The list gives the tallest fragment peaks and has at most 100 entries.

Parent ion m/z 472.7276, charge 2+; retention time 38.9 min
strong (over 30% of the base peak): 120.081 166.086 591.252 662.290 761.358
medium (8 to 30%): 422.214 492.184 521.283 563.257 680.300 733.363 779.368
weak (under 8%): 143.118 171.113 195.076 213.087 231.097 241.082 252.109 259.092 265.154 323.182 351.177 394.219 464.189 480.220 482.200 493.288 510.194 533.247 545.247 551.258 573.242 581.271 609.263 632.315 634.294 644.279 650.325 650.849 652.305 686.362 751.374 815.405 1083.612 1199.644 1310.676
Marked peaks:
immonium F 120.081
int(VA-CO) 143.118
y1 166.086
int(VA) 171.113
a2 231.097
b2-H2O 241.082
int(GGH) 252.109
b2 259.092
y2 265.154
int(GGHV) 351.177
a5 482.200
b5-H2O 492.184
b5 510.194
a6 581.271
b6-H2O 591.252
b6 609.263
a7 652.305
b7-H2O 662.290
b7 680.300
y7 686.362
a8 751.374
b8-H2O 761.358
b8 779.368
y8 815.405
Likeliest peptide: EEGGHVAVF
Probability correct: 99%
Elemental formula: C42H61N11O14
Calculated monoisotopic mass: 943.4399 Da
Precursor error: +0.7 ppm
Explained intensity: 80%
Bonds covered: 6 of 8
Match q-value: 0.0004
Protein: 6-phosphofructo-2-kinase/fructose-2,6-bisphosphatase 4 (PFKFB4, Q16877)
Location: 120-128
Neutral mass: 943.441 Da

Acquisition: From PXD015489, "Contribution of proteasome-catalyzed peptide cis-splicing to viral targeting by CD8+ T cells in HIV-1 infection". Sample species: Homo sapiens. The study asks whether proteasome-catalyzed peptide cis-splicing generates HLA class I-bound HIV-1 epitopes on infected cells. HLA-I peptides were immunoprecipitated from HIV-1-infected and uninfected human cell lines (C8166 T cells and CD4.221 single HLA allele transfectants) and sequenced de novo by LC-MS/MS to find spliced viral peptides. Sample conditions: strain: C8166; material: T cell line cells; treatment: uninfected; extract: HLA class I-bound peptides (W6/32 immunoprecipitation). Digestion enzyme: none used. Instrument: Orbitrap Fusion Lumos.